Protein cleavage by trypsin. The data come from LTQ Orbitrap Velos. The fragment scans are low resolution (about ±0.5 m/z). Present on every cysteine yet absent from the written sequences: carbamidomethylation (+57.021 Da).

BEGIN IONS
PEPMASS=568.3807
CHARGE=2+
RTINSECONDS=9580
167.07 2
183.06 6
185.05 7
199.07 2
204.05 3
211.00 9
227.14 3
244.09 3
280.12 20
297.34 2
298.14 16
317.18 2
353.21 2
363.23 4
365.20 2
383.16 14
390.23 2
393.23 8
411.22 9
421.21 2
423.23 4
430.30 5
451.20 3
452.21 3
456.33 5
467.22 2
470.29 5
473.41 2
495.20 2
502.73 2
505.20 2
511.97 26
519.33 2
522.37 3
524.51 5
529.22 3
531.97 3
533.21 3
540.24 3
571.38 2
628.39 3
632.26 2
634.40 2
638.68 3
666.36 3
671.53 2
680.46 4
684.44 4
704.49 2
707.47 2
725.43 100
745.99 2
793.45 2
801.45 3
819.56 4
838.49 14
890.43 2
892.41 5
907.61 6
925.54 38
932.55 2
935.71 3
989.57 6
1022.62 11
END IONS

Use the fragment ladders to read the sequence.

Converting the precursor at m/z 568.3807 (2+) to neutral mass gives 1134.747 Da.

y series, read from the C-terminus, starting from water plus a proton (19.018):
y2 204.05: +185.03 = a gap that may be A + N, or G + K/Q (this step gives no order)
y3 317.18: +113.13 = L/I
y4 430.30: +113.12 = L/I
y5 529.22: +98.92 = V
y6 628.39: +99.17 = V
y7 725.43: +97.04 = P
y8 838.49: +113.06 = L/I
y9 925.54: +87.05 = S
y10 1022.62: +97.08 = P
End of the y ladder to MH+: 113.13 = L/I

b ladder as read from the N-terminus, with a proton (1.007) as the base:
b2 211.00: +209.99 = a gap that may be L/I + P (this step gives no order)
b3 298.14: +87.14 = S
b4 411.22: +113.08 = L/I
b(n) 819.56: +408.34 = a stretch that the mass alone does not identify
b(n) 932.55: +112.99 = L/I
b(n) 989.57: +57.02 = G
Mass difference, last b ion to MH+ minus H2O: 128.17 = K/Q

matched_peptide = IPSLPVVLLGK; calculated_mass = 1134.738 Da. Telling L from I or K from Q takes more than these masses.

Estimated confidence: secure
Fragment matches: 204.05 -> y2, 317.18 -> y3, 430.30 -> y4, 529.22 -> y5, 628.39 -> y6, 725.43 -> y7, 363.23 -> y7 2+, 838.49 -> y8, 925.54 -> y9, 1022.62 -> y10, 511.97 -> y10 2+, 211.00 -> b2, 298.14 -> b3, 411.22 -> b4, 819.56 -> b8, 932.55 -> b9, 989.57 -> b10, 907.61 -> y9-H2O, 280.12 -> b3-H2O, 393.23 -> b4-H2O, 801.45 -> b8-H2O, 183.06 -> a2, 383.16 -> a4